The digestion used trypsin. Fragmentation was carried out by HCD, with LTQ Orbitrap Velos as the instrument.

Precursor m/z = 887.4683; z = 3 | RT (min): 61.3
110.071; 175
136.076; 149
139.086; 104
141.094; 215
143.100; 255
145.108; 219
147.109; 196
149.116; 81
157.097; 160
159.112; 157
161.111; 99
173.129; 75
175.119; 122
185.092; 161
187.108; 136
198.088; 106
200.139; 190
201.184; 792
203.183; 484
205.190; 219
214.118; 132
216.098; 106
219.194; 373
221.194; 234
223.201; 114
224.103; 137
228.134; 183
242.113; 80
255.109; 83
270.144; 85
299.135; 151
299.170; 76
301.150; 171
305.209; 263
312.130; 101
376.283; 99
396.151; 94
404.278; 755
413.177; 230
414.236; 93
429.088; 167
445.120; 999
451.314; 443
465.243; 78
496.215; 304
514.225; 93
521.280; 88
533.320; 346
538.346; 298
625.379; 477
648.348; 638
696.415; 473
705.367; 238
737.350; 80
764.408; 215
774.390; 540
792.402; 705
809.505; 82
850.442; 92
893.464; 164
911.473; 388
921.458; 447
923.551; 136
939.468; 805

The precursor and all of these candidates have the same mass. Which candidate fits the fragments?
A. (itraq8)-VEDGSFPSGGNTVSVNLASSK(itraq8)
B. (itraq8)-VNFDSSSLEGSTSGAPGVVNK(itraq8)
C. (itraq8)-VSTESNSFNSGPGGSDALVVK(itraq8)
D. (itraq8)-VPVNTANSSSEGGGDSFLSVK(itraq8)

(itraq8)-VEDGSFPSGGNTVSVNLASSK(itraq8), listed as A. In terms of matched b and y ions, the counts are 12 for A, 2 for B, 2 for C and 2 for D.

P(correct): 99%
Marked peaks:
mz,ion
157.10,int. PS-28
159.11,int. VS-28
185.09,int. PS
187.11,int. VS
198.09,int. NT-18
200.14,int. NL-28
214.12,int. VN
216.10,int. NT
224.10,int. PSG-18
228.13,int. NL
242.11,int. PSG
299.14,int. PSGG
299.17,int. NLA
301.15,int. SVN
305.21,cleaved tag
376.28,a1
404.28,b1
413.18,int. PSGGN
414.24,int. SVNL
451.31,y1
514.23,int. PSGGNT
533.32,b2
538.35,y2
625.38,y3
648.35,b3
696.42,y4
705.37,b4
764.41,a5
774.39,b5-18
792.40,b5
809.51,y5
911.47,a6
921.46,b6-18
923.55,y6
939.47,b6